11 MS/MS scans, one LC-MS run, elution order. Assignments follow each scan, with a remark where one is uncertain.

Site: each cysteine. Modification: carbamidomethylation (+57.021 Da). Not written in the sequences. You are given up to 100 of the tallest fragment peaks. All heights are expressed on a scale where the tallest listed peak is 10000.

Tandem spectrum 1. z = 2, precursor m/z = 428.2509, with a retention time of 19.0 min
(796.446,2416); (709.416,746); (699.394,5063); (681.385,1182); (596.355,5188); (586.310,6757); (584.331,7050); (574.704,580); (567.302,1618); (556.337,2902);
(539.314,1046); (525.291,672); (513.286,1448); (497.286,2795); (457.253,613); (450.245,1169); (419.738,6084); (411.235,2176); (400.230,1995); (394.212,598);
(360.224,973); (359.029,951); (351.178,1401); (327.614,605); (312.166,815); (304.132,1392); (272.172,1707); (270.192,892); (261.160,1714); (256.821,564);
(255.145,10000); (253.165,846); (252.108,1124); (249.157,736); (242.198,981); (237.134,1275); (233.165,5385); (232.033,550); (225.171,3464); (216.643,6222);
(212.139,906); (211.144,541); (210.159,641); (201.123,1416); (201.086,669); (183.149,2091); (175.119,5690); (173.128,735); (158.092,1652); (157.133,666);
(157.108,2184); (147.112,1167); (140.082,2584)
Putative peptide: RIWGAPR
Posterior probability: 0.98
Mass error: -0.3 ppm | Bonds covered: 5 of 6 | From protein: Proprotein convertase subtilisin/kexin type 1 inhibitor (PCSK1N, F6Q794) | Position in protein: 155-161 | Precursor neutral mass: 854.487 Da
Ion assignments: y1 175.119, y2 272.172, y4 400.230, y5 586.310, y6 699.394, b2 270.192, b5 584.331, b6 681.385, y1-H2O 157.108, y1-NH3 158.092, y2-NH3 255.145, b2-NH3 253.165, b5-NH3 567.302, a2 242.198, a5 556.337, precursor-NH3 2+ 419.738

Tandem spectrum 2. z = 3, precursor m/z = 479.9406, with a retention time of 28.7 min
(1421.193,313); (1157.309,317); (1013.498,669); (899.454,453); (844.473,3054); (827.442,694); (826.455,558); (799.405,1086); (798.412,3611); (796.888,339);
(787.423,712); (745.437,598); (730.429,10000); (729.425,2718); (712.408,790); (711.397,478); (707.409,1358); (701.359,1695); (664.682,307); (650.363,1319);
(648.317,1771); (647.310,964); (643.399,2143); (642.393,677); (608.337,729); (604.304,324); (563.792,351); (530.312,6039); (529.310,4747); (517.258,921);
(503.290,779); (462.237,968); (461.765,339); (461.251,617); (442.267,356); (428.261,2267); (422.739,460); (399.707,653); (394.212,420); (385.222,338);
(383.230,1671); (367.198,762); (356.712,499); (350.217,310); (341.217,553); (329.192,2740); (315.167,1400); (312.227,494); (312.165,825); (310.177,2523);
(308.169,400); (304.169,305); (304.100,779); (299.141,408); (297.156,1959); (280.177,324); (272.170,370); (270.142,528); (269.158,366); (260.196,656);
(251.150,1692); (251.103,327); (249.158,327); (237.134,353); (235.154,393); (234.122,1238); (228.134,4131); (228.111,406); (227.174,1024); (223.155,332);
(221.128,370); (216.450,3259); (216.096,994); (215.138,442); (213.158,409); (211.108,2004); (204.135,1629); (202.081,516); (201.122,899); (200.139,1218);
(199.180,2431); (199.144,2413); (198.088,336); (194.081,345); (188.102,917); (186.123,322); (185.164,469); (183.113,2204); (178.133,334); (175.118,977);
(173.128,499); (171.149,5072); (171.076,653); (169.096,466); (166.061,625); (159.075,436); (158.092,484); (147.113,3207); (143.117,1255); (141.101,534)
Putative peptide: VVLINTPPGDREK
Posterior probability: 0.99
Mass error: +0.9 ppm | Bonds covered: 8 of 12 | From protein: Putative hydroxypyruvate isomerase (HYI, E1BAZ4) | Position in protein: 59-71 | Precursor neutral mass: 1436.800 Da
Ion assignments: y1 147.113, y5 604.304, y6 701.359, y7 798.412, y7 2+ 399.707, y8 899.454, y9 1013.498, y10 2+ 563.792, b2 199.144, b3 312.227, a2 171.149
Probably co-isolated: LNSLTVGPR (2+, m/z 478.78): y1 175.118, b2 228.134, y2 272.170, b3 315.167, y3 329.192, y4 428.261, y5 529.310, y6 642.393, y7 729.425

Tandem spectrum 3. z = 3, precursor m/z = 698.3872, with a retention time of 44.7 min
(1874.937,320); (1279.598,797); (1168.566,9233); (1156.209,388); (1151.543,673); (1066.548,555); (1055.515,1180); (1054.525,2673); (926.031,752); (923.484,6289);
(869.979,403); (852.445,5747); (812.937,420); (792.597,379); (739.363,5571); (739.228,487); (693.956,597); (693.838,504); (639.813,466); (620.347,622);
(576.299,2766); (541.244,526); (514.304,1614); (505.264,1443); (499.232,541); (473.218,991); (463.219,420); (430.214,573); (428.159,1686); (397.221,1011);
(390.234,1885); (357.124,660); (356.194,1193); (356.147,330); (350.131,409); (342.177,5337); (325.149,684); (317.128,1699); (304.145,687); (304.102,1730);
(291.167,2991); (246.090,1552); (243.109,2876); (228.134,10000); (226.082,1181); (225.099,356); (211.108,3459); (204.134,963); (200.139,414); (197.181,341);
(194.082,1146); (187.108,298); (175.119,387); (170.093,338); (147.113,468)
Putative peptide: NQLLQKEPDLRLENVQR
Posterior probability: 0.90
Mass error: +0.4 ppm | Bonds covered: 6 of 16 | From protein: Secretogranin-2 (SCG2, P20616) | Position in protein: 33-49 | Precursor neutral mass: 2092.140 Da
Ion assignments: y1 175.119, y8 2+ 514.304, y10 2+ 620.347, y13 2+ 812.937, y15 2+ 926.031, b2 243.109, b3 356.194, b9 1066.548, b2-H2O 225.099, b2-NH3 226.082
Probably co-isolated: VQNMALYADVSGK (2+, m/z 698.35): y1 147.113, y2 204.134, b2 228.134, y3 291.167, b3 342.177, y4 390.234, b4 473.218, y5 505.264, y6 576.299, y7 739.363, y8 852.445, y9 923.484, y10 1054.525, y11 1168.566

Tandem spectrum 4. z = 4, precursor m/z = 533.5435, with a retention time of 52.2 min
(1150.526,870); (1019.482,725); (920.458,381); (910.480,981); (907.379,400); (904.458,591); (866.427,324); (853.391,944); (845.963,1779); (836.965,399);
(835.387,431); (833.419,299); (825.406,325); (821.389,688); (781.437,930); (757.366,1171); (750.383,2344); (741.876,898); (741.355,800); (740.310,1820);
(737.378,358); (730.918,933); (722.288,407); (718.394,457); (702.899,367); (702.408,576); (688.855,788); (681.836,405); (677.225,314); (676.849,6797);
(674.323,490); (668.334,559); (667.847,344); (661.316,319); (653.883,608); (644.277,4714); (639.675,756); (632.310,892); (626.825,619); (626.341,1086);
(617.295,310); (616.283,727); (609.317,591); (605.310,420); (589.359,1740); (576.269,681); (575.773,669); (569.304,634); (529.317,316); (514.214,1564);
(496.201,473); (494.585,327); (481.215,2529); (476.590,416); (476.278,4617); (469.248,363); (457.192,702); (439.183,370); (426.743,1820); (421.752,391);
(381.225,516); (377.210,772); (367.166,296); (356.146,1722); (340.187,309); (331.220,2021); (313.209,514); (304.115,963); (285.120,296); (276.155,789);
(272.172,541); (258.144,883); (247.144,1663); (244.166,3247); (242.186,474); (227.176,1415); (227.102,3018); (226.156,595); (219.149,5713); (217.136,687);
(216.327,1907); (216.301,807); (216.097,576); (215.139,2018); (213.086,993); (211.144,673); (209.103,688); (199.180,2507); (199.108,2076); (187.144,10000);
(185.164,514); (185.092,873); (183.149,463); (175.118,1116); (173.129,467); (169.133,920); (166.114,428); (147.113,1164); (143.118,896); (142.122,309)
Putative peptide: TLPEETGPELIVVSHTRPR
Posterior probability: 0.99
Mass error: +0.7 ppm | Bonds covered: 14 of 18 | From protein: von Willebrand factor A domain-containing protein 1 (VWA1, A6QLN9) | Position in protein: 299-317 | Precursor neutral mass: 2130.145 Da
Ion assignments: y1 175.118, y2 272.172, y4 529.317, y6 2+ 377.210, y7 2+ 426.743, y8 2+ 476.278, y10 2+ 589.359, y11 2+ 653.883, y12 2+ 702.408, y13 2+ 730.918, y14 2+ 781.437, y15 2+ 845.963, y16 2+ 910.480, y17 3+ 639.675, b2 215.139, b8 825.406, y15-H2O 2+ 836.965, a2 187.144, internal-LPE 340.187, internal-PEE 356.146, internal-PEET 457.192, internal-PEETG 514.214
Probably co-isolated: HATGNYIIIMDADLSHHPK (4+, m/z 534.02): y1 147.113, b2 209.103, y2 244.166, y3 381.225, b5 481.215, y5 605.310, b6 644.277, y6 718.394, b7 757.366, y7 833.419, y8 904.458, y9 1019.482, y10 1150.526

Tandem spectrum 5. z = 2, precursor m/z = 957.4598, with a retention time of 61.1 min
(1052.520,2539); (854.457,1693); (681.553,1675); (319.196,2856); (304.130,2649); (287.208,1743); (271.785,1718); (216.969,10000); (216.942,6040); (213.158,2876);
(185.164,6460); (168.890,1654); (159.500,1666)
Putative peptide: VISESSQMNEFETLTAK
Posterior probability: 0.60
Precursor neutral mass: 1912.905 Da
Ion assignments: y3 319.196, y9 1052.520, b2 213.158, a2 185.164

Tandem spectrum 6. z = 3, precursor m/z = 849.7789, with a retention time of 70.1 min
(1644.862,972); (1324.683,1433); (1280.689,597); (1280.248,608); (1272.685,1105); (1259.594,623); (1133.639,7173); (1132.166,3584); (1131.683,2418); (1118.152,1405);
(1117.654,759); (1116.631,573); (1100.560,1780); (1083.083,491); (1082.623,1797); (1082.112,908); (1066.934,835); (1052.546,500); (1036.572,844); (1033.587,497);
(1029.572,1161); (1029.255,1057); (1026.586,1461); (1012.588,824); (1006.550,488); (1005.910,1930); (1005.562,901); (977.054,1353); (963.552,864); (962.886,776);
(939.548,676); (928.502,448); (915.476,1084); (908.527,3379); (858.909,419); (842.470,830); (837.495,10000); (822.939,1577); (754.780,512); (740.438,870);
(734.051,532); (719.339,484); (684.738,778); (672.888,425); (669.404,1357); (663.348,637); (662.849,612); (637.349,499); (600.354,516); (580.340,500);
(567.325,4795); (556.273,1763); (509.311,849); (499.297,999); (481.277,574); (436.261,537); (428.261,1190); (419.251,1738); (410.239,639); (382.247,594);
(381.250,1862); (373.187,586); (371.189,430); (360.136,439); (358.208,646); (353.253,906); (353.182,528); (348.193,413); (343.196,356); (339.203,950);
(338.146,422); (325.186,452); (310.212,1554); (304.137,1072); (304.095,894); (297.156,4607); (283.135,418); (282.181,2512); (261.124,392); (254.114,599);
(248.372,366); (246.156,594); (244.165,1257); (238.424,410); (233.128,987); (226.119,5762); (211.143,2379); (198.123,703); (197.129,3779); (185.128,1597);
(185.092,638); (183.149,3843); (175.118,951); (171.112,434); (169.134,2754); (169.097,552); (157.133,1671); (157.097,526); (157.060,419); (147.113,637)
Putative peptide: ALYPSSVGQPFQGPYLEINKNPK
Posterior probability: 0.90
Mass error: -0.8 ppm | Bonds covered: 10 of 22 | From protein: Myosin IB (MYO1B, A0ABI0NT79) | Position in protein: 966-988 | Precursor neutral mass: 2546.315 Da
Ion assignments: y1 147.113, y2 244.165, y3 358.208, y5 600.354, y7 842.470, y11 1272.685, y14 1644.862, y14 2+ 822.939, y16 2+ 915.476, y20 2+ 1100.560, y20 3+ 734.051, b2 185.128, b3 348.193, a2 157.133

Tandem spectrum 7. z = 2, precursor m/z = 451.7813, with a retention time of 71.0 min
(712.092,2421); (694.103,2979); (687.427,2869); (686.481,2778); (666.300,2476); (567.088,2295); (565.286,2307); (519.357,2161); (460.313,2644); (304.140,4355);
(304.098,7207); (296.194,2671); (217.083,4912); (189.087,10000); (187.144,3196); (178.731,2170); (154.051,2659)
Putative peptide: SELLSLLK
Posterior probability: 0.90
Mass error: -0.4 ppm | Bonds covered: 2 of 7 | From protein: Ras association domain family member 4 (RASSF4, A0A3Q1LR92) | Position in protein: 22-29 | Precursor neutral mass: 901.548 Da
Ion assignments: y4 460.313, y6 686.481, b2 217.083, a2 189.087

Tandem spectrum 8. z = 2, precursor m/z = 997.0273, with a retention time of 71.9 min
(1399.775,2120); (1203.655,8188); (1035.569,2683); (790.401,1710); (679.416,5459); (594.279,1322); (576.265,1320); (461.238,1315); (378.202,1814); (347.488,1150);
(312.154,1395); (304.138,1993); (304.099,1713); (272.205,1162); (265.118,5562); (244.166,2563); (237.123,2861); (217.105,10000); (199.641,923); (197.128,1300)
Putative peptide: TYITDPVPAPCVPPLQPK
Posterior probability: 0.90
Mass error: +0.5 ppm | Bonds covered: 7 of 17 | From protein: LIM domain containing preferred translocation partner in lipoma (LPP, A0AAA9U1Y4) | Position in protein: 374-391 | Precursor neutral mass: 1992.040 Da
Ion assignments: y2 244.166, y6 679.416, y9 1035.569, y11 1203.655, y13 1399.775, b2 265.118, b3 378.202, b5 594.279, b7 790.401, b4-H2O 461.238, b5-H2O 576.265, a2 237.123, internal-PV 197.128, internal-DPV 312.154

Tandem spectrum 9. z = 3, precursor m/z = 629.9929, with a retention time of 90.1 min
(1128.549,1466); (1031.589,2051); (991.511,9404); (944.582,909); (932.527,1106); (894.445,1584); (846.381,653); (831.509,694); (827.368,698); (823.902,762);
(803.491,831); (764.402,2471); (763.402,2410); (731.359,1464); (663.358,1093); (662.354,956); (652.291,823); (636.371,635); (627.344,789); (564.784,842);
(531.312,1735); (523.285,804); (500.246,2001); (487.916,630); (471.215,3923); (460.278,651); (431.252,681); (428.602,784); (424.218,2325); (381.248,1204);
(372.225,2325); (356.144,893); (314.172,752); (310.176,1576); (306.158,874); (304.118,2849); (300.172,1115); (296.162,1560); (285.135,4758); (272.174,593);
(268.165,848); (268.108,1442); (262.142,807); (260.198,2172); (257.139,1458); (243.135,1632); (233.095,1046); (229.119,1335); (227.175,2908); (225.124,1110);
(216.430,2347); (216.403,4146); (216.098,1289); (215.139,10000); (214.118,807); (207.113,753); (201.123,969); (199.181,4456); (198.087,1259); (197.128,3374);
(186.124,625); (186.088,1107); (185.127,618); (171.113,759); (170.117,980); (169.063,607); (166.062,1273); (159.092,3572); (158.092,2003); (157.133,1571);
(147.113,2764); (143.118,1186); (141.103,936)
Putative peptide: EIALWFHPEELVNYK
Posterior probability: 0.99
Mass error: +0.1 ppm | Bonds covered: 11 of 14 | Precursor neutral mass: 1886.957 Da
Ion assignments: y1 147.113, y2 310.176, y3 424.218, y4 523.285, y5 636.371, y7 894.445, y8 991.511, y9 1128.549, y9 2+ 564.784, y11 2+ 731.359, b2 243.135, b3 314.172, b2-H2O 225.124, b3-H2O 296.162, a2 215.139, internal-PEE 356.144, internal-WFH 471.215, Imm-W 159.092

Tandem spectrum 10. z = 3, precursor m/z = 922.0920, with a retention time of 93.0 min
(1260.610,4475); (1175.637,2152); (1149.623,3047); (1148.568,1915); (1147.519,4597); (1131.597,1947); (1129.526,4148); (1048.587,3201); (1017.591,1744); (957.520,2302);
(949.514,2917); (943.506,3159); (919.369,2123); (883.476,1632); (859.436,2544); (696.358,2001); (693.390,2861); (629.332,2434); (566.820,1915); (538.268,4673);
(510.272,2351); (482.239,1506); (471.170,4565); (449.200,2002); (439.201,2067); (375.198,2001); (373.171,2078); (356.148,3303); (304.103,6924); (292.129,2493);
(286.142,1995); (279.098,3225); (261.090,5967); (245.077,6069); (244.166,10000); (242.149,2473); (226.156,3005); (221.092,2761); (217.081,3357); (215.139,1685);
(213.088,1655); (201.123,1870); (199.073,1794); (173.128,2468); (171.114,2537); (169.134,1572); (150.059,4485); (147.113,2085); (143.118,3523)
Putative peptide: YGAFVKPSVVTVGDFPEEDYGLDEM
Posterior probability: 0.90
Mass error: -3.0 ppm | Bonds covered: 10 of 24 | From protein: Tubulin-folding cofactor B (TBCB, Q5E951) | Position in protein: 220-244 | Precursor neutral mass: 2763.254 Da
Ion assignments: y1 150.059, y2 279.098, b2 221.092, b3 292.129, b4 439.201, b5 538.268, b9 949.514, b10 1048.587, b11 1149.623, b21 2+ 1129.526, y2-H2O 261.090, a5 510.272, internal-GLD 286.142, internal-PEE 356.148, internal-TVGD 373.171, internal-PEED 471.170

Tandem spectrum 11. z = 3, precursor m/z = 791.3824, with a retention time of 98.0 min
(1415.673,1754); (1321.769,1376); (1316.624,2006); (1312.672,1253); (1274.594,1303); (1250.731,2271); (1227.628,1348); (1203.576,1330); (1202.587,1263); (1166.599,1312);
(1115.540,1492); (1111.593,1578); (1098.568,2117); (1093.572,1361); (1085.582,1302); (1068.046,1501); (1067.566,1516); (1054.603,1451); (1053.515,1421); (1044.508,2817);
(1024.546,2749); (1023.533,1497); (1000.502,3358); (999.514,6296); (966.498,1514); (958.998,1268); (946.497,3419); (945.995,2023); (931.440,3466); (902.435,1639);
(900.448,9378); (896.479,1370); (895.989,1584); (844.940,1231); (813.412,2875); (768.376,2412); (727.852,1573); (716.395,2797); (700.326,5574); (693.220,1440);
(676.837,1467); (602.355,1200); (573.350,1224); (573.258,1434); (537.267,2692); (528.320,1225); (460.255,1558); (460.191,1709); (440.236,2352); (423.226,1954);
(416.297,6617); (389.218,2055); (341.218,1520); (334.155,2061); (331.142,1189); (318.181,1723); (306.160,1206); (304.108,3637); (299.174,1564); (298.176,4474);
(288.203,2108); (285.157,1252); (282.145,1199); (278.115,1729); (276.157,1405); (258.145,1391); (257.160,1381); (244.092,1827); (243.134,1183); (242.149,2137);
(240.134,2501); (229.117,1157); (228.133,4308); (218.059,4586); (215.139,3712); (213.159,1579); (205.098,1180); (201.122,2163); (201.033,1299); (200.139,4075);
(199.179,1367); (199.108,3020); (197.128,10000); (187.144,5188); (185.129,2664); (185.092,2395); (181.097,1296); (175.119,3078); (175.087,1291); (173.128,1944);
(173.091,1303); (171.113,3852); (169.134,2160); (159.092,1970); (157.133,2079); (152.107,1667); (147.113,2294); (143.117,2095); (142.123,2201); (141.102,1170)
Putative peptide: GCIELDTLNEEVVSLYNFEK
Posterior probability: 0.99
Mass error: +0.0 ppm | Bonds covered: 14 of 19 | From protein: Laminin subunit alpha-5 (LAMA5, A0A3Q1MA79) | Position in protein: 2889-2908 | Precursor neutral mass: 2371.125 Da
Ion assignments: y1 147.113, y2 276.157, y3 423.226, y4 537.267, y5 700.326, y6 813.412, y7 900.448, y8 999.514, y9 1098.568, y10 1227.628, b2 218.059, b3 331.142, b4 460.191, b8 902.435, y2-H2O 258.145
Probably co-isolated: FGLALAVAGGVVNSALYNVDAGHR (3+, m/z 791.09): y1 175.119, b2 205.098, b3 318.181, b4 389.218, y4 440.236, y7 768.376, y8 931.440, y11 1202.587

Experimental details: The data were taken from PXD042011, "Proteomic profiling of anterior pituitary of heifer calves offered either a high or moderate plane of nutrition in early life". The material is from Bos taurus. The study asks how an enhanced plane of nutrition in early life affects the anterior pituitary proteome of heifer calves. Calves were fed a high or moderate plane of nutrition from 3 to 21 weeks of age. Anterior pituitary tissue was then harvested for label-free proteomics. Recorded for this sample: material: anterior pituitary; time: 21 weeks of age. The peptides result from digestion with trypsin. Setup: Q Exactive HF, HCD.